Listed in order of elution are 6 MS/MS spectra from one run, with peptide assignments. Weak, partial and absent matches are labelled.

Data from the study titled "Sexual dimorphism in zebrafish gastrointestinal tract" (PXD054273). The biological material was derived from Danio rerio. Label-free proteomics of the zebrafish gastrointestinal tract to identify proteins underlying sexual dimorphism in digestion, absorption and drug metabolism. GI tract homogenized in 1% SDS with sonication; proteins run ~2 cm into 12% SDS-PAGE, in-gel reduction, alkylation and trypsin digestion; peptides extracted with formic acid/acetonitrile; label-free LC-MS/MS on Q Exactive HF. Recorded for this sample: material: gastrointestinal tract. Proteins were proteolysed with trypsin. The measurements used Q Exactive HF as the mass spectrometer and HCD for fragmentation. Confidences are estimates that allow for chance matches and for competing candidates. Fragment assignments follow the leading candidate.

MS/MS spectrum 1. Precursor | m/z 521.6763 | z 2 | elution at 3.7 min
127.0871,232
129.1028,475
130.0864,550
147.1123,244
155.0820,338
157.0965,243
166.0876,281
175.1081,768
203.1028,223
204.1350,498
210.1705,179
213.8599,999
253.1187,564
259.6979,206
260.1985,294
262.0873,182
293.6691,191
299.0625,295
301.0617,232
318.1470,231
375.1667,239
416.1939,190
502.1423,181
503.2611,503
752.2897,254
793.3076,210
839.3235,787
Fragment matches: none made
Candidates: not identified
Neutral mass: 1041.338 Da

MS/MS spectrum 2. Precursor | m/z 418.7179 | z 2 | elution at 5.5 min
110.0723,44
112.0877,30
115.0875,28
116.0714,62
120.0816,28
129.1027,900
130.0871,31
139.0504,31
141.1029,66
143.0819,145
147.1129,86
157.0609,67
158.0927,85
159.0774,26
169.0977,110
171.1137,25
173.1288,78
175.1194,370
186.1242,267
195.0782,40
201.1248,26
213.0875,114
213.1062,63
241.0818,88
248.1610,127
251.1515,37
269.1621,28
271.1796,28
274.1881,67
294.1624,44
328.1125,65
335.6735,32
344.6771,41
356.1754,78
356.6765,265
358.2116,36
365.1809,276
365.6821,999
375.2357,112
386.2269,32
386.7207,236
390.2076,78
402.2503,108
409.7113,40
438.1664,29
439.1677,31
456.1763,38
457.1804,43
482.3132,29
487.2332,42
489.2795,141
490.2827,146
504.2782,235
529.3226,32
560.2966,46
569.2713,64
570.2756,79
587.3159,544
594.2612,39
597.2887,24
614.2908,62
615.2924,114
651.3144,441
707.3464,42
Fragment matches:
175.1194,y1 +R
375.2357,y3 +SI
504.2782,y4 +E
651.3144,y5 +M[Oxidation]
390.2076,y6²⁺ +K
186.1242,b2 +GK
158.0927,y1-NH3
271.1796,y2-NH3
358.2116,y3-NH3
587.3159,y5-CH4SO
169.0977,b2-NH3
269.1621,b3-CH4SO
386.7207,parent-CH4SO²⁺
409.7113,parent-H2O²⁺
112.0877,imm(R-NH3)
Candidates:
* GKM[Oxidation]ESIR (probable)
Mods: oxidation on M3; Calculated mass: 835.4222 Da; From protein: glutathione transferase (gsta.1, Q6P962); Neutral mass: 835.421 Da

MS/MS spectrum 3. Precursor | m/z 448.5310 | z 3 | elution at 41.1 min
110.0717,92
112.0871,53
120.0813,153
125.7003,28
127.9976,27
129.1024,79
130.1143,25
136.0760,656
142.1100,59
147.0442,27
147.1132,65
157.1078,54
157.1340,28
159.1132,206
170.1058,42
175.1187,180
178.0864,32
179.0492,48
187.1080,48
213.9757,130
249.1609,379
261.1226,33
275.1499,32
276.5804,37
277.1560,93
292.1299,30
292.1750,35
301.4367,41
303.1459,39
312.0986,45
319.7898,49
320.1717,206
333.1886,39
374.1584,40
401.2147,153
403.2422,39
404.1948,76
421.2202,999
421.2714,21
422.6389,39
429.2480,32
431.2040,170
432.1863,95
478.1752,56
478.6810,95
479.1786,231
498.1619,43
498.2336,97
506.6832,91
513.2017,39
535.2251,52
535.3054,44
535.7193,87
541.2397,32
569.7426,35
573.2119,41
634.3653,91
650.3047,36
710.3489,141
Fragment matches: none made
Candidates: unknown
Neutral mass: 1342.571 Da

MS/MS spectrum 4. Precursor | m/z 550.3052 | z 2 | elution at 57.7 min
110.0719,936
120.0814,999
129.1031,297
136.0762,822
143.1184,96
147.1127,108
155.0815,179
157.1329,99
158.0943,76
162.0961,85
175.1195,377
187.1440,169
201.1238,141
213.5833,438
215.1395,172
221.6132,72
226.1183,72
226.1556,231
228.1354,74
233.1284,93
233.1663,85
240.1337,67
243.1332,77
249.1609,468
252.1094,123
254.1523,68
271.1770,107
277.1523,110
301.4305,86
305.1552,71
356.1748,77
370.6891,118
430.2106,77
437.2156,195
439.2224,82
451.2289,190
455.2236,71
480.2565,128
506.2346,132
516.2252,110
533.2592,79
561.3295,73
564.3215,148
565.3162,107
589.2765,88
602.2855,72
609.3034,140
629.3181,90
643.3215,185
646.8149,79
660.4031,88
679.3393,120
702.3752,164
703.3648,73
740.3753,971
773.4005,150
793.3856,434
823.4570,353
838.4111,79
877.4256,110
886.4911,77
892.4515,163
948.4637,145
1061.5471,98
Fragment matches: none made
Candidates: no confident match
Neutral mass: 1098.596 Da

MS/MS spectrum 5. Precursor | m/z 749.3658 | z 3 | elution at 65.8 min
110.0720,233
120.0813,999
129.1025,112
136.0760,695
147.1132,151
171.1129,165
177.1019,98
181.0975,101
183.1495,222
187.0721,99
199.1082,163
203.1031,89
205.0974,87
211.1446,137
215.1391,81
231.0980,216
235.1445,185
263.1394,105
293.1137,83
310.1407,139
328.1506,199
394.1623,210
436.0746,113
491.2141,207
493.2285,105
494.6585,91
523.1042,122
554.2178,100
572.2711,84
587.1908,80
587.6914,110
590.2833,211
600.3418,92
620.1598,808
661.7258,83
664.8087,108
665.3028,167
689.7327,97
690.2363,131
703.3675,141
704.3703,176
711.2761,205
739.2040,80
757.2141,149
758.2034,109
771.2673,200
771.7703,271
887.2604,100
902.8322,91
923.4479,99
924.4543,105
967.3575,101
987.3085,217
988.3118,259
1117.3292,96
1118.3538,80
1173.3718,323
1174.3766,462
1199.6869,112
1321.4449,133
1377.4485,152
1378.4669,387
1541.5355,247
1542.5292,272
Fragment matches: none made
Candidates: unassigned
Neutral mass: 2245.076 Da

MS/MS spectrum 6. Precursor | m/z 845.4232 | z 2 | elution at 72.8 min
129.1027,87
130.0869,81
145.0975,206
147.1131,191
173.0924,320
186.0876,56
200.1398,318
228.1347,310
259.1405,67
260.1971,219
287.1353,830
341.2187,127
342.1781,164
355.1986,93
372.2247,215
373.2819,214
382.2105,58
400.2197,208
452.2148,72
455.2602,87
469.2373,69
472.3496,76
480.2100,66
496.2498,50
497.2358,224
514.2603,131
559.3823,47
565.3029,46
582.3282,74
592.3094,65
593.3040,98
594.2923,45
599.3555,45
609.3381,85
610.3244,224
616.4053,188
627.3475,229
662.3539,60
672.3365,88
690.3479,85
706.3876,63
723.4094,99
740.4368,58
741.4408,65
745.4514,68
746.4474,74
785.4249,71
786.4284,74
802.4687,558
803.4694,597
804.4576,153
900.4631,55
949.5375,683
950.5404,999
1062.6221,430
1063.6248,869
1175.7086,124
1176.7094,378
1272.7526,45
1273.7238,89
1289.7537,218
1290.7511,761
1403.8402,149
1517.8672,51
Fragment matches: none made
Candidates: unassigned
Neutral mass: 1688.832 Da
Several fragments fit a peptide of similar m/z: TANINLLFGEGSVILK [z=2] - y1 147.1131, b2 173.0924, y2 260.1971, b3 287.1353, y3 373.2819, b4 400.2197, y4 472.3496, b5 514.2603, y5 559.3823, y6 616.4053, b6 627.3475, y8 802.4687, y9 949.5375, y10 1062.6221, y11 1175.7086, y12 1289.7537